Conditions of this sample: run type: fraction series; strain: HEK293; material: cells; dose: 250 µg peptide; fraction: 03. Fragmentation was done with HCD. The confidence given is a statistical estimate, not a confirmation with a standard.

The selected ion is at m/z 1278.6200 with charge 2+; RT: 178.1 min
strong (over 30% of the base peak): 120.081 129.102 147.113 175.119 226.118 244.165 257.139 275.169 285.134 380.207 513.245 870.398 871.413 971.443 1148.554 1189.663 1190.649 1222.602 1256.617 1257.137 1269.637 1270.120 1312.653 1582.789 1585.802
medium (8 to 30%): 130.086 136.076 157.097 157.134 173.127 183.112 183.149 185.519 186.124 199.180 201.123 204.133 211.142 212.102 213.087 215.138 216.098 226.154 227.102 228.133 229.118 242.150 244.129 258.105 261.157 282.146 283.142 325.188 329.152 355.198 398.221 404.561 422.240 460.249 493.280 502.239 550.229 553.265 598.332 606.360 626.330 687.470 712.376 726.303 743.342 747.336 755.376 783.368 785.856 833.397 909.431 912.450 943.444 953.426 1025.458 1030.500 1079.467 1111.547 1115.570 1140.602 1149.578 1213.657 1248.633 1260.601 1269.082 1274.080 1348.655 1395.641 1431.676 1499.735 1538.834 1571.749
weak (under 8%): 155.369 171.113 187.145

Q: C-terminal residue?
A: Lysine (K)

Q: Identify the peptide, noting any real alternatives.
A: HFIDIEDTPGYQTAFSQLAFAGK
Est. probability: 99%
Not ruled out: n/a

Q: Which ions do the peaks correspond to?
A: 147.113 y1, 204.133 y2, 275.169 y3, 422.240 y4, 493.280 y5, 606.360 y6, 1140.602 y11, 1585.802 y15, 285.134 b2, 398.221 b3, 513.245 b4, 626.330 b5, 755.376 b6, 870.398 b7, 971.443 b8, 129.102 y1-H2O, 130.086 y1-NH3, 186.124 y2-H2O, 380.207 b3-H2O, 953.426 b8-H2O, 785.856 b14-H2O++, 257.139 a2, 598.332 a5, 1270.120 precursor-NH3++, 201.123 ID-CO internal, 216.098 SQ internal, 229.118 ID internal, 242.150 QL internal, 120.081 F immonium, 136.076 Y immonium

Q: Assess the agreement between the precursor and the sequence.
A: Against the calculated m/z of 1278.6239, the error is -3.1 ppm.

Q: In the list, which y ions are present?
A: y1, y2, y3, y4, y5, y6, y11 and y15.

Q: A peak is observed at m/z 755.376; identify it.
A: The peak at m/z 755.376 is the ion b6, which here means the first 6 residues (HFIDIE), charge 1+.